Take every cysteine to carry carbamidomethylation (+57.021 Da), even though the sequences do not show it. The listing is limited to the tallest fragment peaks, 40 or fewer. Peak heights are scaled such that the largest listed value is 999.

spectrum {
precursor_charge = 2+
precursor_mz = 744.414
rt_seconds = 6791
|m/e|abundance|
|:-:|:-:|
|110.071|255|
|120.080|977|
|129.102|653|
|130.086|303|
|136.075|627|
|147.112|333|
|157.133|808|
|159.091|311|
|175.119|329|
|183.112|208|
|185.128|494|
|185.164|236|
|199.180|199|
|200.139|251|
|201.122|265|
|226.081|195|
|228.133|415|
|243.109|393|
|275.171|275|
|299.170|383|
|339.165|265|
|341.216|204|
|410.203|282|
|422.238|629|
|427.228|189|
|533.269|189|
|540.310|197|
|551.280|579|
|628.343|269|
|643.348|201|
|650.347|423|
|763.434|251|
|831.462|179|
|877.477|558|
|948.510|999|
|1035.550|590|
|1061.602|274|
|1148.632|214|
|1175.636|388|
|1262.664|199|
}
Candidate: ALQNLANLVEFGAK (firm)
Calculated monoisotopic mass: 1486.8144 Da
Backbone bonds with an ion: 11 of 13
Observed mass: 1486.813 Da
Order not fixed by the main ion series: A1-L2, G12-A13
Explained peaks:
* 147.112 = y1
* 275.171 = y3
* 422.238 = y4
* 551.280 = y5
* 650.347 = y6
* 763.434 = y7
* 877.477 = y8
* 948.510 = y9
* 1061.602 = y10
* 1175.636 = y11
* 185.128 = b2
* 427.228 = b4
* 540.310 = b5
* 129.102 = y1-H2O
* 130.086 = y1-NH3
* 200.139 = y2-H2O
* 201.122 = y2-NH3
* 533.269 = y5-H2O
* 643.348 = y12-H2O(2+)
* 410.203 = b4-NH3
* 157.133 = a2
* 228.133 = int(NL)
* 243.109 = int(QN)
* 299.170 = int(NLA)
* 120.080 = immonium F

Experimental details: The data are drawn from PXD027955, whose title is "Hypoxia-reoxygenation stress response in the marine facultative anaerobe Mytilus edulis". Origin (species): Mytilus edulis. Sample conditions: material: digestive gland mitochondria; extract: phosphoprotein enrichment; treatment: hypoxia-reoxygenation (10 min anoxia, 15 min reoxygenation). Protein digestion was performed with trypsin. Data acquired on Q Exactive.